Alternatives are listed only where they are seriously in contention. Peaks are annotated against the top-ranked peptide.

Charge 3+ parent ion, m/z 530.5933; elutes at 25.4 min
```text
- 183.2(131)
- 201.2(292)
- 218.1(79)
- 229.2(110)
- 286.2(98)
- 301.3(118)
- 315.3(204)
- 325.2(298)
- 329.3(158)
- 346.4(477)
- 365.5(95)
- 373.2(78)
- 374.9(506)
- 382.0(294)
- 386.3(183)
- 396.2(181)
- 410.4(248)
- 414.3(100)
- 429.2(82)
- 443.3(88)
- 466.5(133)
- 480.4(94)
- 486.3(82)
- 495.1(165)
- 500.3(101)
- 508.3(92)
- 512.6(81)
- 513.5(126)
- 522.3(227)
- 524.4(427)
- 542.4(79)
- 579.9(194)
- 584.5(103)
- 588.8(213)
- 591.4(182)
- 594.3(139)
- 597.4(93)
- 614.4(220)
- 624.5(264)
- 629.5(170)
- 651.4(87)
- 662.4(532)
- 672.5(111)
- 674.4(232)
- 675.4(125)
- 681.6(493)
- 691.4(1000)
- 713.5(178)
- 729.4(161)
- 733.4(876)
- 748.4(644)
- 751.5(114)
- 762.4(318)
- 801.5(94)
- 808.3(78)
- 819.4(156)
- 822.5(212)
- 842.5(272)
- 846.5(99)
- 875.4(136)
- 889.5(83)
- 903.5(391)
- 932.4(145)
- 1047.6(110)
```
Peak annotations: 201.2 is a2, 229.2 is b2, 315.3 is a3, 325.2 is b3-18, 329.3 is y3, 374.9 is y7^2, 386.3 is b7^2 or a4, 396.2 is b4-18, 410.4 is y8^2, 414.3 is b4, 524.4 is y10^2, 588.8 is y11^2, 594.3 is y5, 624.5 is y12^2, 651.4 is y6, 681.6 is y13^2, 748.4 is y7, 819.4 is y8, 842.5 is b8, 932.4 is y9, 1047.6 is y10
Possible sequences: {"EVNAEDLAPGAH(+57.02)PGR": 0.65, "another sequence or form": 0.35}
Measured neutral mass: 1588.758 Da

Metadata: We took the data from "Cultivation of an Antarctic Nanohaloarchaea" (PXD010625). Recorded for this sample: run type: fraction series; organism: Candidatus Nanohaloarchaeum antarcticus with Halorubrum lacusprofundi (enrichment co-culture); material: cells (whole cell protein extract); extract: SDS-PAGE gel slice, in-gel trypsin digest; fraction: gel slice below 52 kDa. The digestion used trypsin. Measurements were performed with Orbitrap Fusion Lumos as the instrument. The fragment scans are low resolution (about ±0.5 m/z).